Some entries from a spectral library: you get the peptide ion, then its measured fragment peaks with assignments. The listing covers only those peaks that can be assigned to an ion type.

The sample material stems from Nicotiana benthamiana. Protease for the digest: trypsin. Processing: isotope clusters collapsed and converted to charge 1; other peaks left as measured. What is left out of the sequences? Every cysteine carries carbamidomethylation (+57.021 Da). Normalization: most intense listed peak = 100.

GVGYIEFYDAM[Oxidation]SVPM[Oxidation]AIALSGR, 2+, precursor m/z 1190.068
136.076 8 Imm-Y
175.119 3 y1
193.097 2 internal-GY-CO
214.119 3 b3
221.092 2 internal-GY
232.140 6 y2
319.172 16 y3
334.176 5 internal-GYI
349.187 14 a4
377.182 11 b4
432.256 11 y4
462.271 9 a5
463.218 3 internal-GYIE
490.266 6 b5
503.293 29 y5
591.314 5 a6
616.378 6 y6
619.309 6 b6
687.418 4 y7
738.382 4 a7
766.375 8 b7
867.503 51 y9-CH4SO
929.443 5 b8
931.502 100 y9
966.572 4 y10-CH4SO
1030.573 8 y10
1044.468 4 b9
1053.605 7 y11-CH4SO
1097.493 4 b10-H2O
1115.503 4 b10
1117.603 20 y11
1158.071 2 prec-CH4SO^2
1200.637 7 y12-CH4SO
1262.534 3 b11
1264.644 12 y12
1271.679 8 y13-CH4SO
1331.572 3 b12-H2O
1335.681 17 y13
1386.705 16 y14-CH4SO
1430.635 6 b13-H2O
1448.638 3 b13
1450.702 24 y14
1549.765 15 y15-CH4SO
1613.763 19 y15
1696.840 5 y16-CH4SO
1760.838 11 y16
1825.878 7 y17-CH4SO
1889.872 12 y17
Assignment confidence: 99%

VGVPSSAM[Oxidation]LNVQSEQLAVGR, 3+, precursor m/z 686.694
101.071 43 Imm-Q
102.055 23 Imm-E
129.102 91 a2
157.098 23 b2
158.093 25 y1-NH3
175.119 48 y1
228.135 27 internal-AVG
232.140 38 y2
256.166 26 b3
331.210 23 y3
341.219 21 internal-LAVG
402.246 56 y4
515.333 31 y5
603.286 22 internal-PSSAM[Oxidation]L
643.390 31 y6
859.463 100 y8
972.483 21 b10
987.522 63 y9
1802.917 34 y17
Assignment confidence: 99%

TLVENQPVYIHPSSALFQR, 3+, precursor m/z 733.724
101.071 5 Imm-Q
110.071 6 Imm-H
120.081 5 Imm-F
136.076 4 Imm-Y
175.119 5 y1
187.144 53 a2
197.128 4 b2-H2O
201.123 7 internal-VE-CO
215.139 45 b2
229.118 8 internal-VE
243.109 6 internal-NQ
314.207 9 b3
343.160 3 internal-VEN
360.190 10 internal-PVY
372.150 3 internal-ENQ
414.213 3 internal-YIH
443.251 5 b4
471.220 5 internal-VENQ
473.276 4 internal-PVYI
610.335 8 internal-PVYIH
685.352 3 b6
808.431 4 y7
812.933 6 y14-H2O^2
905.483 64 y8
1024.532 3 y9-H2O
1042.542 43 y9
1155.626 14 y10
1318.690 23 y11
1417.762 6 y12
1514.810 100 y13
1625.848 24 y14-NH3
1739.888 5 y15-NH3
1756.912 21 y15
1867.937 18 y16-H2O
1885.954 39 y16
1967.993 5 y17-NH3
1985.022 36 y17
Assignment confidence: 99%